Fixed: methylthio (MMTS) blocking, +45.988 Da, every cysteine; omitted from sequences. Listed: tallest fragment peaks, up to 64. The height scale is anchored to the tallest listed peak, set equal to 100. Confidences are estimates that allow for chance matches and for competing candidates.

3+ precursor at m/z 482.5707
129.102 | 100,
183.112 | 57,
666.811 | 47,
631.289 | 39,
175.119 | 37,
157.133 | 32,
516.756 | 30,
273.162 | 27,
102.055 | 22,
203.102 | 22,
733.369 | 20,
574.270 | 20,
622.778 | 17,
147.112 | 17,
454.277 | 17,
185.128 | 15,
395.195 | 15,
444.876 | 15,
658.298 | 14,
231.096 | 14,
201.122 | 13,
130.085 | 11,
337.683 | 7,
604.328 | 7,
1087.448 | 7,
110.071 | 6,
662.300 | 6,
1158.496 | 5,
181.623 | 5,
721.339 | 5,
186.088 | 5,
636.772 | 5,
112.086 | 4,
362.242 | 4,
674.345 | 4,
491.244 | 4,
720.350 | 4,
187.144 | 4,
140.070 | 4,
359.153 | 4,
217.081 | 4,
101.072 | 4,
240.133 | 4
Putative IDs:
1. IANDKDDEVRDR (0.99)
Chemical formula: C57H96N20O24
Monoisotopic mass: 1444.6906 Da
Explained intensity: 50%
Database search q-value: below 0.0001
From protein: Coatomer subunit gamma (SEC21, P32074)
Precursor neutral mass: 1444.690 Da
Fragment annotation: 666.811 y11^2 | 631.289 y10^2 | 175.119 y1 | 157.133 a2 | 516.756 y8^2 | 273.162 y4^2 | 102.055 immonium E | 574.270 y9^2 | 622.778 y10-17^2 | 185.128 b2 | 395.195 y6^2 | 444.876 y11^3 | 658.298 y11-17^2 | 337.683 y5^2 | 186.088 int AN | 112.086 immonium R-17 | 359.153 int DKD

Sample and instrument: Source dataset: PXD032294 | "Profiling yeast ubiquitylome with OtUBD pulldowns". The origin of the sample is Saccharomyces cerevisiae. Recorded for this sample: material: whole cell lysate, affinity pulldown eluate; medium: YPD; time: mid-exponential phase. Protein cleavage by trypsin. Acquisition instrument: Q Exactive.